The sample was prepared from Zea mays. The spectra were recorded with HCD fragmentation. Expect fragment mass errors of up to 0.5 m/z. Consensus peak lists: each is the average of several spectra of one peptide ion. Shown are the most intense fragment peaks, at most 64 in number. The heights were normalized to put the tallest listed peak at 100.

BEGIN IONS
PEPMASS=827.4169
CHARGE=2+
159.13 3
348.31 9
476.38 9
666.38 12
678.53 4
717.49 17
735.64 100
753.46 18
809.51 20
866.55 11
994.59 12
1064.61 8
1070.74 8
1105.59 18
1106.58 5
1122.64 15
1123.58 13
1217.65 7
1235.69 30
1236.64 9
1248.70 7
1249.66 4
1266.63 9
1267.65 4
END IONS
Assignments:
- 666.38: y6
- 753.46: y7 +S
- 866.55: y8 +L
- 994.59: y9 +Q
- 1122.64: y10 +Q
- 1235.69: y11 +I
- 735.64: y13²⁺ +PH
- 1248.70: b11
- 1105.59: y10-NH3
- 1217.65: y11-H2O
- 1106.58: y10-NH3+i
- 1123.58: y10+i
- 1236.64: y11+i
- 1249.66: b11+i
Likeliest peptide: LAPHIQQLSMESN[Deamidated]GK
How sure: high
Modified residues: deamidation on N13; Formula: C70H116N20O24S; Monoisotopic mass: 1652.8192 Da; Share of listed intensity explained: 74%; From protein: Glucose-6-phosphate isomerase, cytosolic (PHI1, P49105); Protein's organism: Zea mays; Order not shown by the fragments: L1-A2, P3-H4, M10-E11, S12-K15